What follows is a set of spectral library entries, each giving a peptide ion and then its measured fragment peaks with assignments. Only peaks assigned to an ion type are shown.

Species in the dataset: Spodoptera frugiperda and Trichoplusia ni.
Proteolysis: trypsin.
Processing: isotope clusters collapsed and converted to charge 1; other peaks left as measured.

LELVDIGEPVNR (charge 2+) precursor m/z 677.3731
175.119 4 y1
185.165 9 int(LV-CO)
197.129 2 int(PV)
201.124 2 int(DI-CO)
213.160 4 int(LV)
215.139 19 a2
229.119 2 int(DI)
243.134 59 b2
272.135 2 y2-NH3
328.187 11 int(LVD)
342.204 3 int(ELV)
356.219 27 b3
427.295 3 a4
455.288 2 b4
457.230 4 int(ELVD)
468.257 5 y4-NH3
485.283 40 y4
570.315 6 b5
614.326 7 y5
671.348 69 y6
784.433 43 y7
882.438 4 y8-NH3
899.459 100 y8
998.526 47 y9
1111.614 34 y10
1240.653 4 y11
Reliability: 99%

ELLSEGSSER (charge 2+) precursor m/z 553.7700
112.087 2 R-NH3 immonium
157.109 1 y1-H2O
158.093 3 y1-NH3
173.129 8 int(LS-CO)
175.119 22 y1
183.113 7 int(LS-H2O)
189.087 5 int(SE-CO)
199.071 8 int(SE-H2O)
199.180 4 int(LL-CO)
201.123 8 int(LS)
215.139 91 a2
217.082 9 int(SE)
225.123 13 b2-H2O
227.175 1 int(LL)
243.134 42 b2
274.103 2 int(SEG)
287.135 2 y2-NH3
304.161 3 y2
338.208 5 b3-H2O
356.218 2 b3
361.136 1 int(SEGS)
367.160 1 y7-H2O²⁺
374.166 4 y3-NH3
391.194 6 y3
425.239 4 b4-H2O
461.201 1 y4-NH3
478.226 7 y4
517.237 3 y5-H2O
518.221 4 y5-NH3
535.247 67 y5
646.278 8 y6-H2O
664.290 34 y6
733.307 10 y7-H2O
751.321 100 y7
846.392 6 y8-H2O
864.405 52 y8
977.493 1 y9
Reliability: 99%

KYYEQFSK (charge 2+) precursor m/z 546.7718
120.081 6 F immonium
129.102 56 y1-H2O
130.087 5 y1-NH3
136.076 7 Y immonium
147.113 9 y1
216.134 4 y2-H2O
234.145 14 y2
240.098 1 int(EQ-H2O)
258.107 3 int(EQ)
264.171 2 a2
274.155 4 b2-H2O
275.136 8 b2-NH3
292.165 6 b2
293.114 3 int(YE)
299.139 5 int(YY-CO)
327.134 5 int(YY)
381.214 16 y3
405.178 2 int(EQF)
421.171 11 int(YEQ)
437.219 2 b3-H2O
438.207 2 b3-NH3
455.231 3 b3
456.175 5 int(YYE)
491.263 4 y4-H2O
492.249 7 y4-NH3
509.272 12 y4
537.767 3 p-H2O²⁺
566.262 1 b4-H2O
567.248 2 b4-NH3
568.241 5 int(YEQF)
620.305 5 y5-H2O
638.316 18 y5
694.318 1 b5-H2O
695.307 5 b5-NH3
712.330 7 b5
783.370 3 y6-H2O
801.379 85 y6
831.404 3 a6
842.375 3 b6-NH3
859.401 6 b6
928.422 1 b7-H2O
946.428 11 b7
964.442 100 y7
1092.537 63 p
Reliability: 99%

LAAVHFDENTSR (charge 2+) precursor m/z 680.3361
157.133 4 a2
175.118 3 y1
185.129 16 b2
237.133 3 int(VH)
256.166 21 b3
257.140 2 int(HF-CO)
285.134 2 int(HF)
308.170 1 int(AVH)
327.240 4 a4
355.233 1 b4
464.299 5 a5
477.240 1 y4
492.292 5 b5
606.285 11 y5
623.791 7 y11²⁺
671.332 1 p-H2O²⁺
721.312 21 y6
868.380 59 y7
1005.439 100 y8
1104.507 8 y9
1175.546 19 y10
Reliability: 99%

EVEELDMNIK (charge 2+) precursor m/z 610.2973
130.087 4 y1-NH3
147.113 13 y1
201.124 100 a2
211.108 26 b2-H2O
229.118 25 b2
231.097 2 int(EE-CO)
241.082 19 int(EE-H2O)
246.091 4 int(MN)
247.074 4 int(DM)
259.093 28 int(EE)
260.197 11 y2
340.150 20 b3-H2O
354.167 2 int(EEL-H2O)
357.212 7 y3-NH3
358.162 9 b3
361.117 14 int(DMN)
367.198 3 y6²⁺
372.174 2 int(EEL)
374.239 21 y3
469.193 18 b4-H2O
474.204 11 int(LDMN)
487.208 5 b4
505.282 38 y4
620.308 79 y5
733.393 66 y6
844.426 11 y7-H2O
862.437 59 y7
973.465 23 y8-H2O
991.479 83 y8
Reliability: 99%